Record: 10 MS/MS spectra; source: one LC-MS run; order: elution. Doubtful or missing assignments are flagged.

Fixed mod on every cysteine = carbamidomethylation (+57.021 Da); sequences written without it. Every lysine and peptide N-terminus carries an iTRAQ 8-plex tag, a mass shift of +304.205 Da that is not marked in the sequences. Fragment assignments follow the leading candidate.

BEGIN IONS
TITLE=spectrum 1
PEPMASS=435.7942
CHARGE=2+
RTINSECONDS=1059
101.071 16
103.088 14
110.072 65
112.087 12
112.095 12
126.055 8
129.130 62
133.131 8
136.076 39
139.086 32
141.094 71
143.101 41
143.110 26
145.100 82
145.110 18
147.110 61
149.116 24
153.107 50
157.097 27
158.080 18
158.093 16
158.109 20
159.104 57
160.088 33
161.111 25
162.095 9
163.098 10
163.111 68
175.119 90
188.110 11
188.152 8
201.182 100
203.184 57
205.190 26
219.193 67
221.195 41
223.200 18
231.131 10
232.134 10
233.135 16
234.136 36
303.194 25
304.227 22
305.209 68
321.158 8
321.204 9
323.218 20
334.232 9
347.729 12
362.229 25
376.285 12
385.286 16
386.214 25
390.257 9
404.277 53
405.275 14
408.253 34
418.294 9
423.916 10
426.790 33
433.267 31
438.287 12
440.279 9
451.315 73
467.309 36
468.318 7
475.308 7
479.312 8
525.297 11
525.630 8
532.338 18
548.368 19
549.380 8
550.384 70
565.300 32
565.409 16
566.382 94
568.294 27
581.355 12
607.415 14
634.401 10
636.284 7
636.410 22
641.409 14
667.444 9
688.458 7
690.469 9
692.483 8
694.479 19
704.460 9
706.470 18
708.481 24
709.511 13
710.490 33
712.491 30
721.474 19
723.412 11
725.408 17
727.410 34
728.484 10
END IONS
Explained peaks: no assignments
Matches: unknown

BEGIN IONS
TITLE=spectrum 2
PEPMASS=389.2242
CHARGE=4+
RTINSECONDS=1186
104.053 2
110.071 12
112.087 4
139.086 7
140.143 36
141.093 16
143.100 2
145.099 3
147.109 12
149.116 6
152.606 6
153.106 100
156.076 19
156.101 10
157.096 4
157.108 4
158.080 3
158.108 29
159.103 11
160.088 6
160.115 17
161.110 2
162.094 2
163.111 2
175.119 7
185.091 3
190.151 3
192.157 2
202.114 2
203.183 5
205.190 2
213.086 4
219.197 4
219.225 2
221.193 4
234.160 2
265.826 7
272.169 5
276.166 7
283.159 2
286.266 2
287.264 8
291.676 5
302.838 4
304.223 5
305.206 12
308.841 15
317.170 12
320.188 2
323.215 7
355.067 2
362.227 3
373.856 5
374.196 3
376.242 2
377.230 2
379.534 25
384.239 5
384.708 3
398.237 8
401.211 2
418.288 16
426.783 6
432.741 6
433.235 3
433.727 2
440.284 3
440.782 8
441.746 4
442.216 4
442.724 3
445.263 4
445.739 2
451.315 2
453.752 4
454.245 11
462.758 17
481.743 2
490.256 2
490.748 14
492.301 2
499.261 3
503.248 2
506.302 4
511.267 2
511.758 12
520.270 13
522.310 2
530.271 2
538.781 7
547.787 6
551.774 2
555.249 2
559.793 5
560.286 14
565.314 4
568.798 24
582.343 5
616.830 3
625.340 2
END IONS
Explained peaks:
175.119	y1 +R
272.169	y2 +P
582.343	y5 +PGR
291.676	y5++
398.237	y7++ +GR
265.826	y7+++
462.758	y8++ +E
308.841	y8+++
520.270	y9++ +D
568.798	y10++ +P
379.534	y10+++
157.108	y1-H2O
565.314	y5-NH3
283.159	y5-NH3++
453.752	y8-H2O++
454.245	y8-NH3++
511.267	y9-H2O++
511.758	y9-NH3++
559.793	y10-H2O++
560.286	y10-NH3++
555.249	int(PDEGR)
112.087	imm(R-NH3)
Matches:
* LPDEGRPGRPR | 80%

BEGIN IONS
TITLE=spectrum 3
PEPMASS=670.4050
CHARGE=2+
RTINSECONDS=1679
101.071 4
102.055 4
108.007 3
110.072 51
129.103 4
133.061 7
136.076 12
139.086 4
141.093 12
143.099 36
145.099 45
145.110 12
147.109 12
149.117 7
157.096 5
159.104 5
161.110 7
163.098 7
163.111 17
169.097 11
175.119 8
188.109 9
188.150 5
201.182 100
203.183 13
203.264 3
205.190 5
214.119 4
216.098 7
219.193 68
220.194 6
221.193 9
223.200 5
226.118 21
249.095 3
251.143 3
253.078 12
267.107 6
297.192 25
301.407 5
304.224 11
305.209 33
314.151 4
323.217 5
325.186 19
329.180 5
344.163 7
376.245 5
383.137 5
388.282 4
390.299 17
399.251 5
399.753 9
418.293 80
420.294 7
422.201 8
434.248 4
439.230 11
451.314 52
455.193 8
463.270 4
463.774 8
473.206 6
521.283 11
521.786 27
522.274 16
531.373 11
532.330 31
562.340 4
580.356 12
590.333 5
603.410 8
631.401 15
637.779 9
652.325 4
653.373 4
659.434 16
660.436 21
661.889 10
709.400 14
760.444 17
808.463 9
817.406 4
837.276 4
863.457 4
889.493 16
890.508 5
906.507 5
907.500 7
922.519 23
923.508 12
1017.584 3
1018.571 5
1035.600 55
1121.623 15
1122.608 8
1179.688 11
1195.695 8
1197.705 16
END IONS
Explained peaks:
451.314	y1 +K
580.356	y2 +E
709.400	y3 +E
808.463	y4 +V
376.245	b1 +A
532.330	b3 +VG
631.401	b4 +V
760.444	b5 +E
889.493	b6 +E
562.340	y2-H2O
603.410	a4
661.889	parent-NH3++
102.055	imm(E)
305.209	whole tag
Matches:
* AVGVEEK | 45%

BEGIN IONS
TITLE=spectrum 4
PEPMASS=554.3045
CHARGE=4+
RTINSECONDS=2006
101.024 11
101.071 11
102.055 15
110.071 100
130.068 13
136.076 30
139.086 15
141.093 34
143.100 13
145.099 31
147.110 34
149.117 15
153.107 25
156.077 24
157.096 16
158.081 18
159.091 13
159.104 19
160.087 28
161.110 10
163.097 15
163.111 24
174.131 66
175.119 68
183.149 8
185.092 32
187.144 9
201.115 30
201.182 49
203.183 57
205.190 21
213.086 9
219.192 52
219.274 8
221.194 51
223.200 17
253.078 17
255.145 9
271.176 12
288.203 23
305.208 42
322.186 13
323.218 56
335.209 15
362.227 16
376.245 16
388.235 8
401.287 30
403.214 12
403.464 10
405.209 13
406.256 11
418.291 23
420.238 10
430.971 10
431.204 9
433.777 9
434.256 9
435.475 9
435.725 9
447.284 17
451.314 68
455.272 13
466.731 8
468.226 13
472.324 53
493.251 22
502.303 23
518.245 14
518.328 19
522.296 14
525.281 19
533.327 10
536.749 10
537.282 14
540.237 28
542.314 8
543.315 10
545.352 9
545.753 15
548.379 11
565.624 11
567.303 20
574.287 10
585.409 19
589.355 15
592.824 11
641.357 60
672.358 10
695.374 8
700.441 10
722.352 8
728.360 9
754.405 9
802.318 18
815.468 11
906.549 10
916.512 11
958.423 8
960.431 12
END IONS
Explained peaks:
175.119	y1 +R
542.314	y10++
592.824	y11++ +T
641.357	y12++ +P
376.245	b1 +A
447.284	b2 +A
518.328	b3 +A
589.355	b4 +A
255.145	y2-NH3
101.071	imm(Q)
Matches:
* AAAATQDPTSPFRPGAVPR | 70%

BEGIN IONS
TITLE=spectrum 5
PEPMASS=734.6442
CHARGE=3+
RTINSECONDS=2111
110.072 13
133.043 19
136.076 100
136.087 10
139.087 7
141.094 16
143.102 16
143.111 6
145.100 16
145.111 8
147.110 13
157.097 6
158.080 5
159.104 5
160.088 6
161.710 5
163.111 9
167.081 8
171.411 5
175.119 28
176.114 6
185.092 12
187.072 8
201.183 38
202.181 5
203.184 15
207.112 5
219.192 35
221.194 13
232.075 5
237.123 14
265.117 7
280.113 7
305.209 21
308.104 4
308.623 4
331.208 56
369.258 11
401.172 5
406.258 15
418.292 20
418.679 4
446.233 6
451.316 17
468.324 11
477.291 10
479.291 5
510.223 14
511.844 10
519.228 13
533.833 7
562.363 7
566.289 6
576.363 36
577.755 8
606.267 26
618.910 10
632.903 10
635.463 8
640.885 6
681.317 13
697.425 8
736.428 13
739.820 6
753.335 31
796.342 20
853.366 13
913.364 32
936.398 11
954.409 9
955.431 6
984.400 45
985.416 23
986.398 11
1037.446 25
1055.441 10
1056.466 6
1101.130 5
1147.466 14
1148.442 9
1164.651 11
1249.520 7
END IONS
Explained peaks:
175.119	y1 +R
331.208	y3 +GV
446.233	y4 +D
606.267	y5 +C
753.335	y6 +F
913.364	y7 +C
984.400	y8 +A
1147.466	y9 +Y
406.258	b1 +T
566.289	b2 +C
681.317	b3 +D
796.342	b4 +D
853.366	b5 +G
954.409	b6 +T
936.398	b6-H2O
1037.446	b7-H2O
133.043	imm(C(cam))
136.076	imm(Y)
Matches:
* TCDDGTTYACFCDGVR | 99%
Modified residues: only the fixed ones
Theoretical neutral mass: 2200.9130 Da
Precursor error: -1.0 ppm
Order taken from the database: G14-V15

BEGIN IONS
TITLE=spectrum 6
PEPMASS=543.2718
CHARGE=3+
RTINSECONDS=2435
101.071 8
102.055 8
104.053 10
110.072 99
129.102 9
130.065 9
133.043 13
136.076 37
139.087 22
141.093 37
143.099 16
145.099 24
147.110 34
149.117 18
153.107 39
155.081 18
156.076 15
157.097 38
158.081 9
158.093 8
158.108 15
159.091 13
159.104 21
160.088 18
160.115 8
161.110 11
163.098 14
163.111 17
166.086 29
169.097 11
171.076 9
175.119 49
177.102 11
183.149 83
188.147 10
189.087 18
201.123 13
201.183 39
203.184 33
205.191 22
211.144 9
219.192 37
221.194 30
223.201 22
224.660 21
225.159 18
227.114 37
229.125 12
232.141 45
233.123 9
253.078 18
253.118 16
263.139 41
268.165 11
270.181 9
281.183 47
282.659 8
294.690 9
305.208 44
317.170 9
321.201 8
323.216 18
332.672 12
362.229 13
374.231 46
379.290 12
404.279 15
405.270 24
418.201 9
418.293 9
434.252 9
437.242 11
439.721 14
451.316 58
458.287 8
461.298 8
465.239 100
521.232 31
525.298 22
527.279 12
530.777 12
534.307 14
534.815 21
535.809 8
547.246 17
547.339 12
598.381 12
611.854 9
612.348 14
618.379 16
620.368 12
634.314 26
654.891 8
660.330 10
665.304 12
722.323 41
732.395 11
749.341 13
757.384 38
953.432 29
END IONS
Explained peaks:
175.119	y1 +R
232.141	y2 +G
521.232	y5 +SSD
634.314	y6 +L
749.341	y7 +D
953.432	y9 +GF
465.239	b1 +C
732.395	b4 +PIG
158.093	y1-NH3
437.242	a1
534.307	a2
133.043	imm(C(cam))
Matches:
* CPIGFDLSSDGR | 95%
Modified residues: only the fixed ones
Theoretical neutral mass: 1626.7979 Da
Precursor error: -2.6 ppm
Order taken from the database: P2-I3, S8-D10

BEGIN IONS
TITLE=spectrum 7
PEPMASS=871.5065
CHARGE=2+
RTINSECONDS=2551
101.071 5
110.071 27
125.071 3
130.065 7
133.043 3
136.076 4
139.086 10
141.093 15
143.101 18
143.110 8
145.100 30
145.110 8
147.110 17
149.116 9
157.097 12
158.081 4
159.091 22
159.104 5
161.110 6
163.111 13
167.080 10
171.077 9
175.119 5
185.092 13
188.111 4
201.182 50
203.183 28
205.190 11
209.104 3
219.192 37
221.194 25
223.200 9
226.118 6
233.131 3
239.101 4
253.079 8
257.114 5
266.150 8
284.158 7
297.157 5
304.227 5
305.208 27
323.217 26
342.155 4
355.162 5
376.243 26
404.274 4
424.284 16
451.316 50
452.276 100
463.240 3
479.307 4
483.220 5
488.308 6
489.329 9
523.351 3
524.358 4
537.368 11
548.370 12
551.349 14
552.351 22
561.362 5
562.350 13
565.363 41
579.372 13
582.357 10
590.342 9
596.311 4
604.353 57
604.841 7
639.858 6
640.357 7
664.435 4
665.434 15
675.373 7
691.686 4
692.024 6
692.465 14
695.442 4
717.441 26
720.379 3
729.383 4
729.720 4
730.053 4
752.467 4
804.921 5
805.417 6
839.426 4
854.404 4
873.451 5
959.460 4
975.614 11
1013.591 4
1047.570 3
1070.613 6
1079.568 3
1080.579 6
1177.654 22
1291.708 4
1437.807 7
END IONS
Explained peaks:
451.316	y1 +K
582.357	y2 +M
695.442	y3 +L
1177.654	y7
452.276	b1 +F
565.363	b2 +I
1047.570	b6
1291.708	b8 +LM
424.284	a1
537.368	a2
355.162	int(PQE)
483.220	int(PQEQ)
101.071	imm(Q)
Matches:
* FIPQEQLMK | 50%

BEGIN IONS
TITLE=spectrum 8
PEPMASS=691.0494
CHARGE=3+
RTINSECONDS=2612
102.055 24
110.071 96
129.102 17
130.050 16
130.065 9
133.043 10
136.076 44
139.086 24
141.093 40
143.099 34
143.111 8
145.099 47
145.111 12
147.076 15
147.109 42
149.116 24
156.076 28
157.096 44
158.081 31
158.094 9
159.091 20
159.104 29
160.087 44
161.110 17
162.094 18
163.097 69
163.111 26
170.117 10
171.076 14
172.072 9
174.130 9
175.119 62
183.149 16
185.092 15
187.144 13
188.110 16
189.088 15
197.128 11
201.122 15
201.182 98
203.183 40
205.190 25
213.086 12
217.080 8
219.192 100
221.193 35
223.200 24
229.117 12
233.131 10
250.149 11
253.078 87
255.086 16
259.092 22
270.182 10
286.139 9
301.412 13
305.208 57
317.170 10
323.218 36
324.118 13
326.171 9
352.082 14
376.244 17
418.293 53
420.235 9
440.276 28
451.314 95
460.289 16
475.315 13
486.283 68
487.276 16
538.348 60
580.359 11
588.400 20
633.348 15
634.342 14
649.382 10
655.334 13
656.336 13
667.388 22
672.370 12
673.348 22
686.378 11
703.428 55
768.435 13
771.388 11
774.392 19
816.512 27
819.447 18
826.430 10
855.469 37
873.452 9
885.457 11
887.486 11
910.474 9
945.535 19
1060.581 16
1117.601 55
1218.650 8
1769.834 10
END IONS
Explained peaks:
451.314	y1 +K
538.348	y2 +S
667.388	y3 +E
768.435	y4 +T
855.469	y5 +S
418.293	b1 +L
475.315	b2 +G
588.400	b3 +L
703.428	b4 +D
816.512	b5 +L
1060.581	b7 +ED
1117.601	b8 +G
649.382	y3-H2O
102.055	imm(E)
Matches:
* LGLDLEDGVSTESK | 99%
Modified residues: only the fixed ones
Theoretical neutral mass: 2070.1306 Da
Precursor error: -2.0 ppm
Order taken from the database: E6-D7

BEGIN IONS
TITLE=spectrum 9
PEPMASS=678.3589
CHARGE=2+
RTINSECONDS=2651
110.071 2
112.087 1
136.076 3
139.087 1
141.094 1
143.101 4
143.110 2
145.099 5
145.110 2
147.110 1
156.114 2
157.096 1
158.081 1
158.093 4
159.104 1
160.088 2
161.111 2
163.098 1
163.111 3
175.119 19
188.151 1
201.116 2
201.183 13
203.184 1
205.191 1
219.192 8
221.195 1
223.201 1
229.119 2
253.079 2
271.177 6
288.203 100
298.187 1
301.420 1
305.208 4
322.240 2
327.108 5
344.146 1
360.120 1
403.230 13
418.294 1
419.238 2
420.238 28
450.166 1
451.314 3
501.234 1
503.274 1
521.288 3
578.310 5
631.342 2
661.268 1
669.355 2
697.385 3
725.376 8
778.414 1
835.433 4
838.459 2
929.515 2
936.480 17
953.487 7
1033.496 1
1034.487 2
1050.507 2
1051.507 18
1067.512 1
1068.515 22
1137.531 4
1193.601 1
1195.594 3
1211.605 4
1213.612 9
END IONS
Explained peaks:
175.119	y1 +R
288.203	y2 +L
403.230	y3 +D
631.342	y5 +LD
778.414	y6 +F
835.433	y7 +G
936.480	y8 +T
420.238	b1 +D
521.288	b2 +T
578.310	b3 +G
725.376	b4 +F
838.459	b5 +L
953.487	b6 +D
1068.515	b7 +D
158.093	y1-NH3
271.177	y2-NH3
501.234	y4-NH3
503.274	b2-H2O
1050.507	b7-H2O
697.385	a4
669.355	parent-H2O++
229.119	int(LD)
344.146	int(LDD)
112.087	imm(R-NH3)
Matches:
* DTGFLDDLR | 99%
Modified residues: only the fixed ones
Theoretical neutral mass: 1354.7035 Da
Precursor error: -0.2 ppm
Order taken from the database: none

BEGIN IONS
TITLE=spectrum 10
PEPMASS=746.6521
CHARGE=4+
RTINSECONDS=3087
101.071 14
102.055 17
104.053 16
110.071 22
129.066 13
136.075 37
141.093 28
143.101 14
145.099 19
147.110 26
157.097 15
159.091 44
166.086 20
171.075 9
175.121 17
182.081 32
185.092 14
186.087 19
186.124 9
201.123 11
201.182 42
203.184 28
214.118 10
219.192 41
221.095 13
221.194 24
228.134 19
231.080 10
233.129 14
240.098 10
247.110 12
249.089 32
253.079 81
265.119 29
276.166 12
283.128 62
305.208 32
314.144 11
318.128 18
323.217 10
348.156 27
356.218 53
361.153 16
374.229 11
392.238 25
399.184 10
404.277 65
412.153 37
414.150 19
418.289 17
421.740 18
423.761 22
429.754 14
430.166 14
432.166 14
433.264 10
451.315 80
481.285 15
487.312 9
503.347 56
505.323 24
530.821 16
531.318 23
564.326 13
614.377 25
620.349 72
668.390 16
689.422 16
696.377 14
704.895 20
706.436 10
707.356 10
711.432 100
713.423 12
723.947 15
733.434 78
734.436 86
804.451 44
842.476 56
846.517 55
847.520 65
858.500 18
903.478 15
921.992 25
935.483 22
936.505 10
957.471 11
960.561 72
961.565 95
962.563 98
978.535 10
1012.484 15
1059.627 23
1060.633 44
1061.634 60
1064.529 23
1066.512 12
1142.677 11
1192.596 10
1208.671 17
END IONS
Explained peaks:
175.121	y1 +R
276.166	y2 +T
842.476	y8
421.740	y8++
696.377	y16+++
392.238	b1 +S
505.323	b2 +L
668.390	b3 +Y
1012.484	b6 +DND
921.992	b11++
978.535	b12++ +I
487.312	b2-H2O
102.055	imm(E)
136.075	imm(Y)
159.091	imm(W)
Matches:
* SLYDNDPSKVDIWPGGLLETR | 80%
Apparently also in the isolation window: VVWDMEQGQFPYK, charge 3, m/z 745.73; its peaks: y1 451.315, b2 503.347, y2 614.377, y3 711.432, b4 804.451, y4 858.500, b6 1064.529, b7 1192.596

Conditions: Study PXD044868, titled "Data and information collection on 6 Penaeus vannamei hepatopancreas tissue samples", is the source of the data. The sample is from Penaeus vannamei. The sample: material: hepatopancreas; treatment: white spot syndrome virus infection; time: 12 h post infection. Proteolysis: trypsin. The data come from Q Exactive HF.